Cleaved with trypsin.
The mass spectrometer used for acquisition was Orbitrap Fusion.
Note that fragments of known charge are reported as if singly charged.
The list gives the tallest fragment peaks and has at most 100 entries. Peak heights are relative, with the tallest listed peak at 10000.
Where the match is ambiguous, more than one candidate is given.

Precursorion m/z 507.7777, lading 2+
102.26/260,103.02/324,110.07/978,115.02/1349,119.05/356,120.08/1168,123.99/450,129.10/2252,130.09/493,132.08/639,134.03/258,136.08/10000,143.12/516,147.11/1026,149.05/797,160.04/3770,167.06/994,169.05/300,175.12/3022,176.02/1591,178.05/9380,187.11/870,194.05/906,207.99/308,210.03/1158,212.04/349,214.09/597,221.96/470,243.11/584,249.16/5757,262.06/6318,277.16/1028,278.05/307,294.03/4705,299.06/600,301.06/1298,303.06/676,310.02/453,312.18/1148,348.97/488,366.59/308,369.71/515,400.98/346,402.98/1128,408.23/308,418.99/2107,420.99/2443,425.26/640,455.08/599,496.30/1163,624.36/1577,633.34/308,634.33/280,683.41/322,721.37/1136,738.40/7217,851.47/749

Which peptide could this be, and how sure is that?
YINQALHR
Match probability: 99%
Alternatives: none

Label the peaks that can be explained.
110.07 = immonium H | 136.08 = immonium Y | 175.12 = y1+ | 249.16 = a2+ | 277.16 = b2+ | 312.18 = y2+ | 369.71 = y6++ | 425.26 = y3+ | 496.30 = y4+ | 624.36 = y5+ | 721.37 = y6-NH3+ | 738.40 = y6+